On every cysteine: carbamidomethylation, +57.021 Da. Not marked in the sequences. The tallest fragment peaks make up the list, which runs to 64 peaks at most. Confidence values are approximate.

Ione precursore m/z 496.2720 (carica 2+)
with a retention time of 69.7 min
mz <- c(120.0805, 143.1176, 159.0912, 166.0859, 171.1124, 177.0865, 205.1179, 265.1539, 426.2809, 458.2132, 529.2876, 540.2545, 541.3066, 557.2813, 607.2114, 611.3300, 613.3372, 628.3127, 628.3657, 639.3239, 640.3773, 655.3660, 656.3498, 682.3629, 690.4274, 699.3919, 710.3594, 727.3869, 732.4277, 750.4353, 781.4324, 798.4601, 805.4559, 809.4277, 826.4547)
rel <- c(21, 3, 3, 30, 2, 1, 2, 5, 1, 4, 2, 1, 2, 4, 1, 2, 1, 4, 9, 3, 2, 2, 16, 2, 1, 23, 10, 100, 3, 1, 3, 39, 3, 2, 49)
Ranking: {"WDRVVAVF": "very high, 99%"}
Modifications: none; Precursor error: +0.8 ppm; Share of listed intensity explained: 91%; Backbone bonds with an ion: 7 of 7; Protein match: Parafibromin (CDC73, Q6P1J9); Protein positions: 439-446; Neutral mass: 990.529 Da
Peak annotations:
* 120.0805 = imm. F
* 143.1176 = internal VA-CO
* 159.0912 = imm. W
* 166.0859 = y1
* 171.1124 = internal VA
* 265.1539 = y2
* 426.2809 = internal RVVA
* 458.2132 = b3
* 529.2876 = a4
* 540.2545 = b4-NH3
* 557.2813 = b4
* 639.3239 = b5-NH3
* 656.3498 = b5
* 690.4274 = y6
* 699.3919 = a6
* 710.3594 = b6-NH3
* 727.3869 = b6
* 798.4601 = a7
* 805.4559 = y7
* 809.4277 = b7-NH3
* 826.4547 = b7

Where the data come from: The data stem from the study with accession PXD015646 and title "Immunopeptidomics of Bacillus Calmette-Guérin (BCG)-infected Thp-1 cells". Recorded for this sample: organism: Homo sapiens infected with Mycobacterium bovis BCG; strain: THP-1; material: macrophage-like cells (PMA-differentiated); treatment: infection with BCG-GFP; extract: HLA class I-bound peptides (W6/32 immunoprecipitation); fraction: pooled odd HPLC fractions. The samples were not digested with a protease. These spectra were measured on Orbitrap Fusion Lumos.